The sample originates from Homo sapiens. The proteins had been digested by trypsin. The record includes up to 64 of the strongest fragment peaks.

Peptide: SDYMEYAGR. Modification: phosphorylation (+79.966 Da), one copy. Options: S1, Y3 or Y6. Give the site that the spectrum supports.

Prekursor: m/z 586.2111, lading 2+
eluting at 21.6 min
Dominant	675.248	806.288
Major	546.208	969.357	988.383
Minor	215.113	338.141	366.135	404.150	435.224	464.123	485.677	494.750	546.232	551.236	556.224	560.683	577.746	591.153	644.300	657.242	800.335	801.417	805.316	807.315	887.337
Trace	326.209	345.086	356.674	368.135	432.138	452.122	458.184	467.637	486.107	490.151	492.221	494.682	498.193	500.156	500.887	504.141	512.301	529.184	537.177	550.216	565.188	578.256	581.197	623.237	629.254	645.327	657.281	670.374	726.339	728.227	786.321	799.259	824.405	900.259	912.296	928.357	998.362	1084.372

The peptide is SDYMEY(ph)AGR, with the modification on Y6. On the basis of y4 at 546.208, y5 at 675.248 and y6 at 806.288, the site that fits is Y6, not Y3. A fit to y4 at 546.208, y5 at 675.248 and y6 at 806.288 is obtained with Y6 and not with S1.

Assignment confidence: firm
Fragment annotation: y4 (546.208) | y5 (675.248) | y6 (806.288) | y7 (969.357) | y8 (1084.372) | b3 (366.135) | y2-NH3 (215.113) | y4-NH3 (529.184) | y5-H2O (657.242) | a3 (338.141)